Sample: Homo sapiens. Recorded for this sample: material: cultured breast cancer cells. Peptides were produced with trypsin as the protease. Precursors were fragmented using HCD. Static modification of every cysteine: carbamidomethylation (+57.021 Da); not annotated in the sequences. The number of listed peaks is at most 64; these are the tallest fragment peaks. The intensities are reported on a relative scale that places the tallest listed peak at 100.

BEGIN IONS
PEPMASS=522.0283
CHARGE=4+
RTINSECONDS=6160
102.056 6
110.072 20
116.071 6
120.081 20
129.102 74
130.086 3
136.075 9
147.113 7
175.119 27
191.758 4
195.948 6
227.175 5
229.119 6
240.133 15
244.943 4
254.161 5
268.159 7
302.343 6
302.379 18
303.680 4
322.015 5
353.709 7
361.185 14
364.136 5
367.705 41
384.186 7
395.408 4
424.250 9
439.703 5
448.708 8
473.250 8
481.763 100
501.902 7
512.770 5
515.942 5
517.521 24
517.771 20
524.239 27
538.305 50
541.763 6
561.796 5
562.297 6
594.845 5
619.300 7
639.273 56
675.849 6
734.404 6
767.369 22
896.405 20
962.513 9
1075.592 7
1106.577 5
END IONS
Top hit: HRLQAQLDLIEKDYADR via the M+1 peak
ID confidence: high, 90%
Mods: none
Calculated mass: 2083.0811 Da
Cleavages seen: 12 of 16
Organism: Homo sapiens
Order taken from the database: H1-Q4, A15-D16
Ions assigned: 102.056 is E immonium, 110.072 is H immonium, 136.075 is Y immonium, 175.119 is y1, 227.175 is internal-LI, 229.119 is internal-LD, 268.159 is b4++, 303.680 is b5++, 361.185 is y3, 367.705 is b6++, 384.186 is y6++, 424.250 is b7++, 439.703 is y7-H2O++, 448.708 is y7++, 473.250 is b8-NH3++, 481.763 is b8++, 517.521 is p-NH3++++, 517.771 is p-NH3++++ 13C, 524.239 is y4, 538.305 is b9++, 561.796 is y9++, 562.297 is y9++ 13C, 594.845 is b10++, 619.300 is y10++, 639.273 is y5, 675.849 is y11++, 734.404 is b6, 767.369 is y6, 896.405 is y7, 962.513 is b8, 1075.592 is b9